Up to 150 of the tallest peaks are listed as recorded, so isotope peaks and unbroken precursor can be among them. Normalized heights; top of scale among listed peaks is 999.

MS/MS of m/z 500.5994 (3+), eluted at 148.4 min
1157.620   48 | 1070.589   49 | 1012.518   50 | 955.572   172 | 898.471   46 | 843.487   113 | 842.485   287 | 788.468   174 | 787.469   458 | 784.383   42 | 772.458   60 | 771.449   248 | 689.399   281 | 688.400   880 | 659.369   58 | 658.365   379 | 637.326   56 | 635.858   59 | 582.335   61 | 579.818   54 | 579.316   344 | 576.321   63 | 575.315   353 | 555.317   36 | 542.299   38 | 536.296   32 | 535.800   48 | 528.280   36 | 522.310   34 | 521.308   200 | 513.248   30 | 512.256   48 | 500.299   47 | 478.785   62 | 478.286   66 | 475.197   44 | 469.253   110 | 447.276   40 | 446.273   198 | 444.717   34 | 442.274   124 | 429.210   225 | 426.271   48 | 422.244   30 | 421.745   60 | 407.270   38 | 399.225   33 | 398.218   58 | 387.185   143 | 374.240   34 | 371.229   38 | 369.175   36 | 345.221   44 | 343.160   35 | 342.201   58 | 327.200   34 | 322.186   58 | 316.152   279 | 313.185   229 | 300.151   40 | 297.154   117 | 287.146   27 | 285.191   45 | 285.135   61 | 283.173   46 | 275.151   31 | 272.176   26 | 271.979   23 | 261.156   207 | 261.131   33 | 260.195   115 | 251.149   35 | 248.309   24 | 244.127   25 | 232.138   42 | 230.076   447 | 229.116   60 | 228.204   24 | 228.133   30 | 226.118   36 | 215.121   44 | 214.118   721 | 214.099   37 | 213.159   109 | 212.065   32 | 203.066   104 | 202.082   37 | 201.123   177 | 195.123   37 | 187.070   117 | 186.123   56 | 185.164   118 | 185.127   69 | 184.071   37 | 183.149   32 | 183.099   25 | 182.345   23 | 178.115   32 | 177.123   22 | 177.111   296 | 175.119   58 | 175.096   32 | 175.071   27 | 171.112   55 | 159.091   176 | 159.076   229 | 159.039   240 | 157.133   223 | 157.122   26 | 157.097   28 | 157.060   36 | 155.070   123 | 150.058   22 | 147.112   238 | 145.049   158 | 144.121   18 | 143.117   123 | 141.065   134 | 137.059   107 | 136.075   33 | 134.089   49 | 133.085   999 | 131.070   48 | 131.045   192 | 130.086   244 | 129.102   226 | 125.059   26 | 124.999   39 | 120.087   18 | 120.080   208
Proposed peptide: (carb)-DALSDLALHFLNK
Conf.: 0.99
Modifications: carbamylation on the N-terminus; Monoisotopic mass: 1498.7780 Da; Mass error: -1.1 ppm; Bond coverage: 12 of 12; From protein: T-complex protein 1 subunit delta (CCT4, P50991); Order not shown by the fragments: none
Annotated peaks: immonium F 120.080; y1-H2O 129.102; y1-NH3 130.086; a1 131.045; y1 147.112; b1 159.039; a2 202.082; b2-H2O 212.065; b2 230.076; y2-NH3 244.127; y2 261.156; ALH internal 322.186; b3 343.160; y3 374.240; ALSD internal 387.185; LHF internal 398.218; LHF internal iso1 399.225; y7++ 421.745; y7++ iso1 422.244; ALHF internal 469.253; y8++ 478.286; y8++ iso1 478.785; HFLN internal 512.256; y4 521.308; y4 iso1 522.310; y9++ 535.800; y10++ 579.316; y10++ iso1 579.818; y11++ 635.858; y5 658.365; y5 iso1 659.369; y6 771.449; y6 iso1 772.458; y7 842.485; y7 iso1 843.487; y8 955.572; y9 1070.589; y10 1157.620

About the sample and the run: Sample origin: Homo sapiens. Method-development study that tests isoelectric focusing of peptides on immobilized pH gradient (IPG) strips as a first fractionation dimension for deep shotgun proteomics of HEK293 cells. Different strip types, strip cutting schemes (e.g. 6 versus 24 pieces), peptide loads (25 µg, 250 µg, 1 mg) and elution steps were compared, with unfractionated digests as reference. Sample conditions: run type: fraction series; strain: HEK293; material: cells; dose: 1 mg peptide; fraction: 01. The proteins were cleaved with trypsin. Fragmentation type: HCD.